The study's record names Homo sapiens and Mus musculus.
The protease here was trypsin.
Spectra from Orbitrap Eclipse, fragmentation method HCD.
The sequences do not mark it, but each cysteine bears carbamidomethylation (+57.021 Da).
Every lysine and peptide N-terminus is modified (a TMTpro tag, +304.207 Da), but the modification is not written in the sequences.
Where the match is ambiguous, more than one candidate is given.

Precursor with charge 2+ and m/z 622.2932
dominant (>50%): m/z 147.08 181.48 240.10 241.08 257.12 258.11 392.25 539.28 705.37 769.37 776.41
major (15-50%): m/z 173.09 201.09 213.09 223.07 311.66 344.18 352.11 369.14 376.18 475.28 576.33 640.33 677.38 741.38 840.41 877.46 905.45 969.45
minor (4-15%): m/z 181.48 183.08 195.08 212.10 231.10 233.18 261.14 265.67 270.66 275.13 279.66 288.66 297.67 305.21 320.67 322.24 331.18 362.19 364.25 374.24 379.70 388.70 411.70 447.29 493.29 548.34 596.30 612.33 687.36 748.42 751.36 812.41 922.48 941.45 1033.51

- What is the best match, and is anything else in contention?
  SM[Oxidation]TEAEQQ, 99%

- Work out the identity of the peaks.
  257.12 y2-18
705.37 b4-64
147.08 y1
258.11 y2-17
769.37 b4
539.28 b2
776.41 b5-64
392.25 b1
640.33 b3
840.41 b5
905.45 b6-64
969.45 b6
475.28 b2-64
576.33 b3-64
741.38 a4
812.41 a5
275.13 y2
305.21 tag ion
364.25 a1
941.45 a6
612.33 a3
751.36 b4-18
1033.51 b7-64

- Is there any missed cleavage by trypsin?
  No.